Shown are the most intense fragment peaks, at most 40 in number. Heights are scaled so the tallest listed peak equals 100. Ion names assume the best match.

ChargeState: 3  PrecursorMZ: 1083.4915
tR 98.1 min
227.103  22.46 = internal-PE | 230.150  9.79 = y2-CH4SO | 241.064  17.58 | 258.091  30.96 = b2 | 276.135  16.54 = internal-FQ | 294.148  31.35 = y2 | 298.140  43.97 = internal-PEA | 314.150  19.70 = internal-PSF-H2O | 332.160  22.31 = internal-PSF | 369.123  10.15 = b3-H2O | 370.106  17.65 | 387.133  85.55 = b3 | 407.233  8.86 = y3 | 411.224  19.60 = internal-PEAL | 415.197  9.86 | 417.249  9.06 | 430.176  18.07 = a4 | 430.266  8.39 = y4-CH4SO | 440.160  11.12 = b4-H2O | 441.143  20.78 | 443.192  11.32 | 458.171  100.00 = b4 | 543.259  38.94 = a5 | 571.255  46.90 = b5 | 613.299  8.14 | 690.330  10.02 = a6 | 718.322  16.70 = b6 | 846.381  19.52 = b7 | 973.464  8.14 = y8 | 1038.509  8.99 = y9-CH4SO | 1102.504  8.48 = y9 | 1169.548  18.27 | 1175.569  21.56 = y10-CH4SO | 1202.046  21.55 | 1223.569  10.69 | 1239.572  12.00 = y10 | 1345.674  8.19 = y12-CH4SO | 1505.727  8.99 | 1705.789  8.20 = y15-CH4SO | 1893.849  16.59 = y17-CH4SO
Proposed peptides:
* C(cam)PEALFQPSFLGMEAC(cam)GIHETTYNSIM(ox)K at M+1 (very likely)
Molecular formula: C141H215N35O45S4 | Intensity explained: 82% | Stretches of unproven order: C1-P2, P8-I18, T21-S25, M27-K28

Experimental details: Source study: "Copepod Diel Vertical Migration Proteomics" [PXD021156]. Sample conditions: organism: Pleuromamma xiphias; material: whole body (single copepod); setting: open ocean, subtropical Atlantic, plankton tow. Protease: trypsin. The measurements used Q Exactive as the mass spectrometer and HCD for fragmentation.